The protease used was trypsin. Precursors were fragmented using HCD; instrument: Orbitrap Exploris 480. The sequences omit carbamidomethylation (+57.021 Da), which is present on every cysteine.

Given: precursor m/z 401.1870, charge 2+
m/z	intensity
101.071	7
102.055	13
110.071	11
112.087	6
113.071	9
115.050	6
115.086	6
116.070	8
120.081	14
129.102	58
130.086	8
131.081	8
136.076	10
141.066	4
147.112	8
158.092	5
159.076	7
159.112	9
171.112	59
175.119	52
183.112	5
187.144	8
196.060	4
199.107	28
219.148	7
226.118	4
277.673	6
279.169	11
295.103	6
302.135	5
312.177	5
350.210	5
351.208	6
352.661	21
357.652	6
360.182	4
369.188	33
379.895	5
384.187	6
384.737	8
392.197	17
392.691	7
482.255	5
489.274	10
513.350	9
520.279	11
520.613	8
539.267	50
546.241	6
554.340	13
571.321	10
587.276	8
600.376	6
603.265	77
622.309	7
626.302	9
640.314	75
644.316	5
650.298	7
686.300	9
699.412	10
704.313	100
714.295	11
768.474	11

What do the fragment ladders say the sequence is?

For precursor m/z 401.1870 and charge 2+: neutral mass 800.359 Da.

y series from the C-terminal end, starting value H2O + H+ (19.018):
y1 175.119: +156.101 = R
y2 312.177: +137.058 = H
y4 546.241: +234.064 = a gap that could be M(+15.99) + S
y5 603.265: +57.024 = G
y6 704.313: +101.048 = T
Mass difference, last y ion to MH+: 97.05 = P

Combined: PTG<gap 234.064>HR. These steps give only the mass of each gap.

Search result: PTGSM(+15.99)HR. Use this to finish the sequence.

234.064: SM(+15.99), 234.067 by calculation
The whole peptide comes to 800.360 Da, against 800.359 measured.

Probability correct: 0.98
Peak identities:
imm(H) 110.071
imm(R-NH3) 112.087
y1-NH3 158.092
a2 171.112
y1 175.119
b2 199.107
y5^2 302.135
y2 312.177
y6^2 352.661
precursor-CH4SO^2 369.188
y5-CH4SO 539.267
y4 546.241
y5 603.265
y6-CH4SO 640.314
y6-H2O 686.300
y6 704.313